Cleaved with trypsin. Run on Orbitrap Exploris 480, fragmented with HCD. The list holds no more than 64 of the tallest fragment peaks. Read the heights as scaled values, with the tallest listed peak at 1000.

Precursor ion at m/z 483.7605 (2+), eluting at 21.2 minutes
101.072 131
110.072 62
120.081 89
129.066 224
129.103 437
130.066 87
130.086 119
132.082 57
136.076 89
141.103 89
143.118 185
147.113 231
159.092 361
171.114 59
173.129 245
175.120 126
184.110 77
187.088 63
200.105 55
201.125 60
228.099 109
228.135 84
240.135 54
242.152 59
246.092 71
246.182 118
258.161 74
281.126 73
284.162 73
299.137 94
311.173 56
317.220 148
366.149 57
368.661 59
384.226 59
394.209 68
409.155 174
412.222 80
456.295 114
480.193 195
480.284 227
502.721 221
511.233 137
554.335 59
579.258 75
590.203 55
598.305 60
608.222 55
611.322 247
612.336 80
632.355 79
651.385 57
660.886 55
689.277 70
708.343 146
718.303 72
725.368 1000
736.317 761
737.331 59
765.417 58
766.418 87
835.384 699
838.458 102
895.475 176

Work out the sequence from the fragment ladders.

Precursor at m/z 483.7605 and 2+, hence neutral mass 965.506 Da.

In the y series, reading runs from the C-terminus and begins at water plus a proton (19.018):
y1 147.113: +128.095 = K
y2 246.182: +99.069 = V
y3 317.220: +71.038 = A
y4 480.284: +163.064 = Y
y5 611.322: +131.038 = M
y6 725.368: +114.046 = N
y7 838.458: +113.090 = L/I
y8 895.475: +57.017 = G
Beyond the last y ion, up to the whole peptide (MH+): 71.04 = A

b ions, from the N-terminus, starting at a proton (1.007):
b 129.066: +128.059 = a gap that may be Q, or A + G (this step gives no order)
b 242.152: +113.086 = L/I

It matches AGINMYAVK, which is 965.500 Da by calculation. Telling L from I takes more than these masses.

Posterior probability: 0.99
Matched peaks: [(725.368, "y6+"), (129.103, "y1-H2O+"), (611.322, "y5+"), (147.113, "y1+"), (480.284, "y4+"), (129.066, "b2+"), (480.193, "internal NMYA"), (895.475, "y8+"), (409.155, "internal NMY"), (317.220, "y3+"), (708.343, "y6-NH3+"), (101.072, "a2+"), (130.086, "y1-NH3+"), (246.182, "y2+"), (838.458, "y7+"), (136.076, "immonium Y"), (242.152, "b3+"), (366.149, "internal MYA")]